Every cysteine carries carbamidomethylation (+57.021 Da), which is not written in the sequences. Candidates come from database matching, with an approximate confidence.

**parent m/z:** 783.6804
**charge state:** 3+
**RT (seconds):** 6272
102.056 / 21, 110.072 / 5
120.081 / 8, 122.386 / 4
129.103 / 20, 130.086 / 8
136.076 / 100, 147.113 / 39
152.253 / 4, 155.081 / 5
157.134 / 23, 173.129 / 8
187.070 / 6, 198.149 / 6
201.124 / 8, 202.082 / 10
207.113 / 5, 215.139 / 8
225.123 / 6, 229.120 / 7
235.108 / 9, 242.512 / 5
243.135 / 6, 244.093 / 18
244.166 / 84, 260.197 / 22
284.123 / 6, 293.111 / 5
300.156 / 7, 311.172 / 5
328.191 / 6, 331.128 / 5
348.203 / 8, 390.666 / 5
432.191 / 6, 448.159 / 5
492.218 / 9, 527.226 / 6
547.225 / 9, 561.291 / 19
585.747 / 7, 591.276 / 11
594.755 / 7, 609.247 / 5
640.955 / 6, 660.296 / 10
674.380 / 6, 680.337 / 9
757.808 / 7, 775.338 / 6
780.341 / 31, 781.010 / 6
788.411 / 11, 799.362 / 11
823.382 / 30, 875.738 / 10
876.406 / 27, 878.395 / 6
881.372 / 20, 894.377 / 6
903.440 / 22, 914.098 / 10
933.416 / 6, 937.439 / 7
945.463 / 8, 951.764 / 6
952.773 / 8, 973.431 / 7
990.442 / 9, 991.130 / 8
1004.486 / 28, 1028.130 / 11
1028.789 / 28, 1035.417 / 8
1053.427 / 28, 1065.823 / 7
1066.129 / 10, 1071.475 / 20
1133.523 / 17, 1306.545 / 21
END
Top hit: PLHADMDTN(+0.98)GYETDNLTTDPK 0.99
Mods: deamidation on N9
Monoisotopic mass: 2348.0114 Da
Precursor mass error: +3.4 ppm
Backbone bonds with an ion: 12 of 20
Marked peaks: immonium Y 136.076; y(2) 244.166; y(1) 147.113; b(7) 780.341; b(10) 1053.427; y(9) 1004.486; y(8) 903.440; immonium E 102.056; y(1)-H2O 129.103; b(8) 881.372; y(5) 561.291; y(10) 1133.523; y(7) 788.411; b(3) 348.203; int LT 215.139; b(10)-H2O 1035.417; y(1)-NH3 130.086; y(6) 674.380; b(8)-H2O++ 432.191; b(10)++ 527.226; int AD 187.070; int YE 293.111; b(7)++ 390.666; immonium H 110.072

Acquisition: This sample is of Homo sapiens origin. Protein digestion was performed with trypsin. How were the ions fragmented? By HCD.